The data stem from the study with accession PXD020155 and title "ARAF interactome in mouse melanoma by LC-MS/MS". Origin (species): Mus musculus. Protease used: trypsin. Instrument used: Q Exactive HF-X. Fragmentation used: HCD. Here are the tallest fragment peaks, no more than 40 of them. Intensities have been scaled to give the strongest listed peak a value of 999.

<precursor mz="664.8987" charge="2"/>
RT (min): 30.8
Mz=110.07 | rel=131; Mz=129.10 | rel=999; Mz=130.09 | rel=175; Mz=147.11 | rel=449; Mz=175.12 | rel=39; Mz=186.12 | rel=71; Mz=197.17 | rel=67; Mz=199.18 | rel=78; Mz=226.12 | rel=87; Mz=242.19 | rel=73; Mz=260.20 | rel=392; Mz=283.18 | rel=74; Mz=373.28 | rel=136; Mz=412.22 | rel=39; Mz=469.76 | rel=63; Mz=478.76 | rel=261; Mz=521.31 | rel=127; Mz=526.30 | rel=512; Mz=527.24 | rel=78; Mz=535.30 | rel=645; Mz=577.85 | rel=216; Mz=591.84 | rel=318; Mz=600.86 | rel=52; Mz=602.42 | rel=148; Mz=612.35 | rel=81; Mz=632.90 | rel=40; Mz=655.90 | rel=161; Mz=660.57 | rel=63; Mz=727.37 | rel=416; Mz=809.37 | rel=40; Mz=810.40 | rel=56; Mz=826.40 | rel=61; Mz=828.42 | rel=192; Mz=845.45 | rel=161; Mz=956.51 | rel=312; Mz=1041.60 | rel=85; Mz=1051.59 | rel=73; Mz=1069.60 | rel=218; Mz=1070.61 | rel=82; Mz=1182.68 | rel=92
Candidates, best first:
1. VGGRLEDTKLIK [almost certain, 99%]
Mods: none
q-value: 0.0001
From protein: T-complex protein 1 subunit epsilon (Cct5, P80316)
Protein positions: 215-226
Taxon: Mus musculus
Explained peaks: a(2) (129.10) | y(1)-NH3 (130.09) | y(1) (147.11) | a(3) (186.12) | y(2)-H2O (242.19) | y(2) (260.20) | y(3) (373.28) | b(9)-H2O++ (469.76) | b(9)++ (478.76) | b(10)-H2O++ (526.30) | b(10)++ (535.30) | y(10)-H2O++ (577.85) | b(11)++ (591.84) | y(5) (602.42) | b(6) (612.35) | b(7) (727.37) | b(8)-H2O (810.40) | b(8) (828.42) | b(9) (956.51) | a(10) (1041.60) | b(10)-H2O (1051.59) | b(10) (1069.60) | b(11) (1182.68)